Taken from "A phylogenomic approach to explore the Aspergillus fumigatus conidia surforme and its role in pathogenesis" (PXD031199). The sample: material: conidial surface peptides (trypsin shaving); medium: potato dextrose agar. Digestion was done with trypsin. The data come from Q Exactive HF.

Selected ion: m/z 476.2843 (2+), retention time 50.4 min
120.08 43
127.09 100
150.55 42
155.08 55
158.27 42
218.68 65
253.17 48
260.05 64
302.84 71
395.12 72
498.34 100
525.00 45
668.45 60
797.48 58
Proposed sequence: GPEGLPLIR (strong, 85%); alternatively anything else (very weak, 15%)
Elemental formula: C43H74N12O12
Monoisotopic mass: 950.5549 Da
Explained intensity: 43%
Cleavages seen: 3 of 8
Measured neutral mass: 950.554 Da
Explained peaks:
a2: 127.09
b2: 155.08
y4: 498.34
y6: 668.45
y7: 797.48